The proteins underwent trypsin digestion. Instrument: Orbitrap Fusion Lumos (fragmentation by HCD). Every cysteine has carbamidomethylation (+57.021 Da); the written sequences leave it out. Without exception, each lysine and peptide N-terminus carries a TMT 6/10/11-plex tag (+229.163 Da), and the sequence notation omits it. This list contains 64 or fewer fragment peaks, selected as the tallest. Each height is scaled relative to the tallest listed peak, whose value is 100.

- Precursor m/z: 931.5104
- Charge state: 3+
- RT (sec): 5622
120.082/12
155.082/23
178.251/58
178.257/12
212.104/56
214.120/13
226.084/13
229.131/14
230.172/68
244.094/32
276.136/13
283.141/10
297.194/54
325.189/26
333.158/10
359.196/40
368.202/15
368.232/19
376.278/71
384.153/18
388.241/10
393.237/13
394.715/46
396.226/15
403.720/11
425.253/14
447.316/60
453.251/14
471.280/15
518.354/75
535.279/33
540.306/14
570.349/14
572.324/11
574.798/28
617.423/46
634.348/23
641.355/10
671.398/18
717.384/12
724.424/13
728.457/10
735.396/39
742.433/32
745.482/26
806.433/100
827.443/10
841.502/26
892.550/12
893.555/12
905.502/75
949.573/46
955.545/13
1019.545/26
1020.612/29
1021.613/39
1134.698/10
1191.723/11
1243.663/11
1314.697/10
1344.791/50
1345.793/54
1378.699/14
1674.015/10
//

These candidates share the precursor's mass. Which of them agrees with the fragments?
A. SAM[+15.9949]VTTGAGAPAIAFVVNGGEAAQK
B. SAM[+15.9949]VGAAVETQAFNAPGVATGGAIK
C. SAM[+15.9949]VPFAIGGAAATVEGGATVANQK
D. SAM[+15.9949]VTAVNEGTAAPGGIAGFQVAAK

Chosen: D (SAM[+15.9949]VTAVNEGTAAPGGIAGFQVAAK). Ion matches (b and y): 5 for A, 5 for B, 4 for C and 16 for D.

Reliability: near certain
Explained peaks: 120.082 [imm. F]; 155.082 [PG internal]; 212.104 [PGG internal]; 214.120 [VN internal]; 226.084 [NE-H2O internal]; 230.172 [intact tag]; 244.094 [NE internal]; 276.136 [FQ internal]; 283.141 [APGG internal]; 325.189 [PGGI internal]; 333.158 [GFQ internal]; 376.278 [y1]; 388.241 [b2]; 396.226 [PGGIA internal]; 447.316 [y2]; 453.251 [PGGIAG internal]; 471.280 [b3-CH4SO]; 518.354 [y3]; 535.279 [b3]; 570.349 [b4-CH4SO]; 617.423 [y4]; 634.348 [b4]; 671.398 [b5-CH4SO]; 717.384 [b5-H2O]; 728.457 [y5-NH3]; 735.396 [b5]; 742.433 [b6-CH4SO]; 745.482 [y5]; 806.433 [b6]; 841.502 [b7-CH4SO]; 892.550 [y6]; 893.555 [y6 13C]; 905.502 [b7]; 949.573 [y7]; 955.545 [b8-CH4SO]; 1019.545 [b8]; 1020.612 [y8]; 1344.791 [y12]; 1345.793 [y12 13C]